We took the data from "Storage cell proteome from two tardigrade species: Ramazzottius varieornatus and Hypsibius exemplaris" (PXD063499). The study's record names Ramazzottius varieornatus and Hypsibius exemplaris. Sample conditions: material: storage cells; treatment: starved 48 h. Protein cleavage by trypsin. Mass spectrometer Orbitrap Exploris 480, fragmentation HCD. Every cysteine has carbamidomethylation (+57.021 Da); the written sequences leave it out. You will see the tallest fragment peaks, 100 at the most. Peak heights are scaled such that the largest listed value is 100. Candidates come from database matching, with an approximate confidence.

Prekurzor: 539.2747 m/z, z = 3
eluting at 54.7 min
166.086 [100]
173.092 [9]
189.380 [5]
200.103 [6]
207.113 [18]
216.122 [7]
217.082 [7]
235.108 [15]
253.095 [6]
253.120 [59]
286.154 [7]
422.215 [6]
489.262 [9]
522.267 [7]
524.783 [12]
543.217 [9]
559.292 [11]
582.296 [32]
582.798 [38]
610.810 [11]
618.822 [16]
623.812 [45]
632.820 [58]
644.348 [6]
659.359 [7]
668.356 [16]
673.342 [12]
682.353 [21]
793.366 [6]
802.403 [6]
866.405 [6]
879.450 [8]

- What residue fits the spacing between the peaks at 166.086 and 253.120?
  The gap amounts to 87.034; the matching residue is serine (S) at residue mass 87.032.

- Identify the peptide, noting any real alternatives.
  HDRKPEITADTVSF 0.99

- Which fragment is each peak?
  166.086,y1
173.092,internal-TA
217.082,internal-DT
235.108,y2-H2O
253.095,b2
253.120,y2
489.262,b8^2+
524.783,b9^2+
582.296,b10^2+
582.798,b10^2+ isotope
623.812,b11-H2O^2+
632.820,b11^2+
673.342,b12-H2O^2+
682.353,b12^2+

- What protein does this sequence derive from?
  DOMON domain-containing protein (RvY_12847-1, A0A1D1VN57, Ramazzottius varieornatus), residues 195 to 208.

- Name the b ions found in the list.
  b2, b8, b9, b10, b11 and b12.

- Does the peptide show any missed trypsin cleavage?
  Yes, 1: after R3.